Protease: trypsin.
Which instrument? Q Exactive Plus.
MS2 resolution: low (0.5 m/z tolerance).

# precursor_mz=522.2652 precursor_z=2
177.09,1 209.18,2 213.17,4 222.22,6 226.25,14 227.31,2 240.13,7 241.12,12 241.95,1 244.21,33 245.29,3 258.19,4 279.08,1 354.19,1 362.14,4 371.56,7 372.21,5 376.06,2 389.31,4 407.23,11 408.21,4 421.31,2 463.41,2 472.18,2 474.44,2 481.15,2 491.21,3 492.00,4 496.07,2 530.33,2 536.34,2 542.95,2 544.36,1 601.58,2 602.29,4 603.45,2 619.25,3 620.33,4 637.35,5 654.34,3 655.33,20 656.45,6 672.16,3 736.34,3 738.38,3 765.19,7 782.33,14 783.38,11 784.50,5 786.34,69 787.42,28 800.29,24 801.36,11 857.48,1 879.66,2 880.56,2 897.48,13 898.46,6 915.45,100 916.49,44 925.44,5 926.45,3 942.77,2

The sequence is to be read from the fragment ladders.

The 2+ precursor at m/z 522.2652 corresponds to a neutral mass of 1042.516 Da.

y ladder (C-terminus first), start = water + proton (19.018):
y2 244.21: +225.19 = a gap, perhaps K/Q + P
y3 407.23: +163.02 = Y
y5 655.33: +248.10 = a gap, perhaps F + T, or M(+15.99) + T
y6 786.34: +131.01 = M
y7 915.45: +129.11 = E
The last y ion falls 128.07 short of MH+, which corresponds to K/Q

b series from the N-terminal end, starting value H+ (1.007):
b2 258.19: +257.18 = a gap, perhaps A + W, or C(+57.02) + P, or E + K/Q, or R + T
b 800.29: +542.10 = a gap of unknown composition
b 897.48: +97.19 = P
From the last b ion to the whole peptide (MH+ - H2O): 128.03 = K/Q

Sequence with mass gaps: (K/Q)EM{248.10}YP(K/Q).

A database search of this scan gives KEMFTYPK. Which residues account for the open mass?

FT accounts for the 248.10 gap (calc. 248.116).
Calculated mass 1042.516 Da; observed 1042.516 Da.

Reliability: 0.99
Labelled peaks: y2-H2O at 226.25, b2-H2O at 240.13, b2-NH3 at 241.12, y2 at 244.21, b2 at 258.19, b3-NH3 at 372.21, y3 at 407.23, y4-NH3 at 491.21, b5-H2O at 619.25, b5-NH3 at 620.33, y5 at 655.33, y5 iso1 at 656.45, b6-H2O at 782.33, y6 at 786.34, y6 iso1 at 787.42, b6 at 800.29, b6 iso1 at 801.36, b7 at 897.48, y7 at 915.45, y7 iso1 at 916.49